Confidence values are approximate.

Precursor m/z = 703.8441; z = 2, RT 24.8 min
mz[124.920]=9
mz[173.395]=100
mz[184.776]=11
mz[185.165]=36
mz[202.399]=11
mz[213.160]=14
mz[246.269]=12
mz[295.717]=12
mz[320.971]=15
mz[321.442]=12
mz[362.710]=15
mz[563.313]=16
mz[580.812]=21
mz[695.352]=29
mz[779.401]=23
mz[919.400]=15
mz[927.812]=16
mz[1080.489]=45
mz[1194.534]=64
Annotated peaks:
| m/z | ion |
|---|---|
| 779.401 | y7 |
| 1080.489 | y10 +GDE |
| 1194.534 | y11 +N |
| 213.160 | b2 +VI |
| 185.165 | a2 |
What it could be:
  VINGDESEPATFK [good, 90%]
PTMs: none; Theoretical neutral mass: 1405.6725 Da; Error: +0.8 ppm; Bond coverage: 3 of 12; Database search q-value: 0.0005; Taxon: Ferrimicrobium acidiphilum; Peptide ends: one end was not made by the enzyme; Order not shown by the fragments: V1-I2, G4-E6, S7-K13

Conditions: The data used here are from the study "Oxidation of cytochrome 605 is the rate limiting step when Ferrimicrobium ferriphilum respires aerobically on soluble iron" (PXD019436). Material from Ferrimicrobium acidiphilum DSM 19497 was analysed. Experimental condition: run type: fraction series; strain: DSM 19497; material: cells; fraction: basic reverse phase fraction 04. Cleavage enzyme: trypsin. The instrument was Orbitrap Fusion, and the fragmentation method was HCD.